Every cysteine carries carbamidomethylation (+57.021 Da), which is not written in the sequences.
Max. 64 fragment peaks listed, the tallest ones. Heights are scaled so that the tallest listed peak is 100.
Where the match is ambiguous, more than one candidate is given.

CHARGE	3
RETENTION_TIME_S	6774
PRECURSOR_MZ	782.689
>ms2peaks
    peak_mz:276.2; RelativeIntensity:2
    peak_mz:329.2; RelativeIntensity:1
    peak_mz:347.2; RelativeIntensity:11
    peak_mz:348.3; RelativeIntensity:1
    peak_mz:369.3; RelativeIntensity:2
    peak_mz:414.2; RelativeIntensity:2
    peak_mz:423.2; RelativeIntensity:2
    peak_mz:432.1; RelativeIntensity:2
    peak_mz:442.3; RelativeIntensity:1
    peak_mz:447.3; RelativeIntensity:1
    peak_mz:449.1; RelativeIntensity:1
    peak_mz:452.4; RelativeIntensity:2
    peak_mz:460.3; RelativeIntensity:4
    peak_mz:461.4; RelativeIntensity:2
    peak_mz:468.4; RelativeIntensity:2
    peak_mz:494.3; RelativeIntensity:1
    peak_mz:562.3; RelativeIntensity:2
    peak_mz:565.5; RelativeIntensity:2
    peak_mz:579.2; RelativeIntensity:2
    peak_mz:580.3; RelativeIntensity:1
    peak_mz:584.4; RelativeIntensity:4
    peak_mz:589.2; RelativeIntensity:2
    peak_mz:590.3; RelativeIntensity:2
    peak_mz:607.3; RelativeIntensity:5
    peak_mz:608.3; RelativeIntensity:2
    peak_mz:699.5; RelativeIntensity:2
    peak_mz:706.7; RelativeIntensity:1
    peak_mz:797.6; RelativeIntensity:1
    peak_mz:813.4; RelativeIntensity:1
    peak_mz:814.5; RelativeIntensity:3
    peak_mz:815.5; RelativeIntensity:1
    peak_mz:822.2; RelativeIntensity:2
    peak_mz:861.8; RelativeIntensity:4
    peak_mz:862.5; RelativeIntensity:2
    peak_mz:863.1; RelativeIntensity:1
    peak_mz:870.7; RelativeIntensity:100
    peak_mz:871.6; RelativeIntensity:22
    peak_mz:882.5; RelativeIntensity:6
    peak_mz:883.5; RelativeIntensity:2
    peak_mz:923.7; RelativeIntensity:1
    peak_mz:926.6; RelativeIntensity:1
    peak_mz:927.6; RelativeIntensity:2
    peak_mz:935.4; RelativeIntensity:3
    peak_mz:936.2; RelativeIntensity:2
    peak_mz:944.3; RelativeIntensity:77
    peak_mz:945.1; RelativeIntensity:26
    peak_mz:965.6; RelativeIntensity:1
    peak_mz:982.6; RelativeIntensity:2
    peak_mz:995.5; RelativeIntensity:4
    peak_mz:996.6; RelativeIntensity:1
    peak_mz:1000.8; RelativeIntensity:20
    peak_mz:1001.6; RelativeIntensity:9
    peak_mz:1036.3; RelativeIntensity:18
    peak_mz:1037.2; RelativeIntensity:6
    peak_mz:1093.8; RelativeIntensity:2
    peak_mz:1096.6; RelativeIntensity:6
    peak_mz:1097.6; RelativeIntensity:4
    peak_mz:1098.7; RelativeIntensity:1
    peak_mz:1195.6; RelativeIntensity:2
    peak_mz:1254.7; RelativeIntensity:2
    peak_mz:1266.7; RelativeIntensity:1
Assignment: CDALFPCALENQIDTHNAEK (99%)
Modifications: only the fixed ones; Molecular formula: C98H152N28O35S2; Calculated mass: 2345.0416 Da; Bonds covered: 7 of 19; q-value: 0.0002
Peaks accounted for: y6 at 699.5, y7 +D at 814.5, y8 +I at 927.6, y14++ at 822.2, y15++ +P at 870.7, y16++ +F at 944.3, b4 at 460.3, b5 +F at 607.3, b8 +PCA at 935.4, b3 or y3 at 347.2, y17++ or b17++ at 1000.8, y18++ or b18++ at 1036.3, b5 iso1 at 608.3, y7 iso1 at 815.5, b8 iso1 at 936.2

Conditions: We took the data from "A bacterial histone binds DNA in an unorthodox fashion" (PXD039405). Conditions of this sample: organism: Bdellovibrio bacteriovorus; material: cells; extract: sucrose gradient top fraction (soluble cytosolic proteins); method: LTQ Orbitrap Velos, CID, 120 min stepped gradient. For digestion, trypsin was used. The method of fragmentation was CID. Fragment tolerance: 0.5 m/z.